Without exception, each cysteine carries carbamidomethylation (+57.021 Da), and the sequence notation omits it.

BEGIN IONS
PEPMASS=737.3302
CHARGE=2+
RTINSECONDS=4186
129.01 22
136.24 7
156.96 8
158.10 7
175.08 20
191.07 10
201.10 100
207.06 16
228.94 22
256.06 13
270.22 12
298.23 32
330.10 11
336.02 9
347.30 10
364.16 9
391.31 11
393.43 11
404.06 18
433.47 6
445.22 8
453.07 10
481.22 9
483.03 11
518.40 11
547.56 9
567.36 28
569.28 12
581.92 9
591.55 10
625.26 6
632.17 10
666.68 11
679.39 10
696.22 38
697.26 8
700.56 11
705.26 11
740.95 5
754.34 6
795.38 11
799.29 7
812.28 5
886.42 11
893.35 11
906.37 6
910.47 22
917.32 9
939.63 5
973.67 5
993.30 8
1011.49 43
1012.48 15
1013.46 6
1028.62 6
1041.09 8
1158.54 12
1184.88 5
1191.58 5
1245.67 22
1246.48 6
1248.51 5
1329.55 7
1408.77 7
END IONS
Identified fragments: [(175.08, "y(1)"), (393.43, "y(3)"), (567.36, "y(5)"), (696.22, "y(6)"), (795.38, "y(7)"), (910.47, "y(8)"), (1011.49, "y(9)"), (1158.54, "y(10)"), (1245.67, "y(11)"), (228.94, "b(2)"), (679.39, "b(6)"), (893.35, "y(8)-NH3"), (298.23, "b(3)-H2O"), (445.22, "b(4)-H2O"), (201.10, "a(2)"), (697.26, "y(6) iso1"), (1012.48, "y(9) iso1"), (1246.48, "y(11) iso1")]
Rank 1: DLSFTDVESSSMR, 0.99
Modifications: none; Chemical formula: C60H96N16O25S; Share of listed intensity explained: 50%; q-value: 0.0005; Organism: Danio rerio; Observed mass: 1472.646 Da

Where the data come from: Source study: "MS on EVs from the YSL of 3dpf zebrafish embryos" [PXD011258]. Derived from Danio rerio. For digestion, trypsin was used. Instrument used: LTQ Orbitrap. Fragmentation used: HCD. Fragments were measured at unit resolution, so match them within 0.5 m/z.